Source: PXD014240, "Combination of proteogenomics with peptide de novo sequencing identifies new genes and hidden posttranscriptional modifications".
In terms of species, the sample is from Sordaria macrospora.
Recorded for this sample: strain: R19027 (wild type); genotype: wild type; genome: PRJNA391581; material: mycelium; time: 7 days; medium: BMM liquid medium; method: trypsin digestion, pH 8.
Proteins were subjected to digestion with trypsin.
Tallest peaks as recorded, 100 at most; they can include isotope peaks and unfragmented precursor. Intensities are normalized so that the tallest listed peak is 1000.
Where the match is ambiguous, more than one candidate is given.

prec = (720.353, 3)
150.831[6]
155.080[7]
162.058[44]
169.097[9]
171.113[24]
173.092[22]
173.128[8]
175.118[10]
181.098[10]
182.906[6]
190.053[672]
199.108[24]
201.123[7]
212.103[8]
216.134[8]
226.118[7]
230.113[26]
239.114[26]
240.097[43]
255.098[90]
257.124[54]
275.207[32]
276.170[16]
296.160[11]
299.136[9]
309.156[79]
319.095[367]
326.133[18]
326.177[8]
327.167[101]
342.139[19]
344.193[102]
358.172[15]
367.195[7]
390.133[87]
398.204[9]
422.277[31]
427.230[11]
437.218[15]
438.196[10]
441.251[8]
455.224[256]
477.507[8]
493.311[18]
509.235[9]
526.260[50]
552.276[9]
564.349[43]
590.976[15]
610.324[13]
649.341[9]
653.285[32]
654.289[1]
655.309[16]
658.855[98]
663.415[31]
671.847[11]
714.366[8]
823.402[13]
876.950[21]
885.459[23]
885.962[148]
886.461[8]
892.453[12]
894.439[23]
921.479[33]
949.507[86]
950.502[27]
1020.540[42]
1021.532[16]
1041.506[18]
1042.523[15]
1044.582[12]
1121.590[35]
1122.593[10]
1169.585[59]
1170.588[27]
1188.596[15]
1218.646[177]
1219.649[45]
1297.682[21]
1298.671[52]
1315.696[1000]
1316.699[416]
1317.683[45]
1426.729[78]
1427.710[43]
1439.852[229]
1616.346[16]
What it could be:
1. (ac)-M(ox)EAPTQQPPTAGNDVAAFKK	confident, 99%
PTMs: acetylation on the N-terminus and oxidation on M1 | Explained intensity: 76% | Protein: Uncharacterized protein (SMACR_02451, A0A8S8ZND1) | Residues: 1-20 | Species: Sordaria macrospora | Measured neutral mass: 2158.037 Da
Peak labels: internal TA-H2O = 155.080, a1 = 162.058, internal AP = 169.097, internal VA = 171.113, internal TA = 173.092, internal PT-H2O = 181.098, b1 = 190.053, internal PT = 199.108, internal TQ-H2O = 212.103, internal QP = 226.118, internal TQ = 230.113, b2-CH4SO = 255.098, internal QQ = 257.124, y2 = 275.207, internal FK = 276.170, internal PPT = 296.160, internal PTQ-H2O = 309.156, b2 = 319.095, b3-CH4SO = 326.133, internal PTQ = 327.167, internal TQQ = 358.172, internal PPTA = 367.195, b3 = 390.133, internal APTQ = 398.204, y3 = 422.277, internal PTQQ = 455.224, y4 = 493.311, internal PTQQP = 552.276, y5 = 564.349, y13-H2O²⁺ = 649.341, y6 = 663.415, y17-NH3²⁺ = 876.950, y17²⁺ = 885.459, y9 = 949.507, y9 13C = 950.502, y10 = 1020.540, y11 = 1121.590, y11 13C = 1122.593, y12 = 1218.646, y12 13C = 1219.649, y13-H2O = 1297.682, y13-NH3 = 1298.671, y13 = 1315.696, y13 13C = 1316.699, y14-NH3 = 1426.729